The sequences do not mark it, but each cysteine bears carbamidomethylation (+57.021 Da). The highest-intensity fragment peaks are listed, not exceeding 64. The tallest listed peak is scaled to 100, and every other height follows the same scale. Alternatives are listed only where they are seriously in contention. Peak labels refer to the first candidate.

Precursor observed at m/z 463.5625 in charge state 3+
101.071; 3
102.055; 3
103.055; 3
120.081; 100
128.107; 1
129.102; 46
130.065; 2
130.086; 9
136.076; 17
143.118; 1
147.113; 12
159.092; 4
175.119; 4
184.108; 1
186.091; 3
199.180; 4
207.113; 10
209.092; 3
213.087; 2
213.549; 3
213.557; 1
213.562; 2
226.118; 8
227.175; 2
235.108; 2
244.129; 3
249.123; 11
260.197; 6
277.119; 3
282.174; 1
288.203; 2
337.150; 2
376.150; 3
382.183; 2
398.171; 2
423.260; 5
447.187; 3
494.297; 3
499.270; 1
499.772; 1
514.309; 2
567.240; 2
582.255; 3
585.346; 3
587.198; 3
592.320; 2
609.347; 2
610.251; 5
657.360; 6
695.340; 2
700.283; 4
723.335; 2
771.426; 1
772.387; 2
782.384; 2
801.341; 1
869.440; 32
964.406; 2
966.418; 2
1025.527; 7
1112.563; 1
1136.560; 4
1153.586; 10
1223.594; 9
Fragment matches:
m/z 102.06: immonium E
m/z 120.08: immonium F
m/z 129.10: y1-H2O+
m/z 130.09: y1-NH3+
m/z 136.08: immonium Y
m/z 147.11: y1+
m/z 207.11: int. YA-CO
m/z 213.09: int. PD
m/z 235.11: int. YA
m/z 244.13: int. DK
m/z 249.12: a2+
m/z 260.20: y2+
m/z 277.12: b2+
m/z 376.15: int. PDY
m/z 398.17: int. YAY
m/z 423.26: y3+
m/z 447.19: int. PDYA
m/z 494.30: y4+
m/z 499.27: y8++
m/z 499.77: y8++ isotope
m/z 610.25: int. PDYAY
m/z 657.36: y5+
m/z 723.34: int. PDYAYL
m/z 772.39: y6+
m/z 869.44: y7+
m/z 966.42: b8+
m/z 1112.56: y9+
m/z 1223.59: y10-H2O+
Putative peptide: FEDKPDYAYLK
Posterior probability: 0.99
Mass error: -0.2 ppm; Intensity explained: 74%; Bonds covered: 9 of 10; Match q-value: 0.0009; Measured neutral mass: 1387.666 Da; Order not shown by the fragments: F1-E2

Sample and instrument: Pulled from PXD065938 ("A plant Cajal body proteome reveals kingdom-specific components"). The sample comes from Nicotiana benthamiana. Sample conditions: material: leaf; extract: streptavidin-enriched biotinylated proteins; treatment: biotin labelling; method: Q Exactive HF, top7; pooled peak list. Digestion of the proteins employed trypsin. Fragment m/z values are singly charged equivalents where a charge could be assigned, and as recorded otherwise.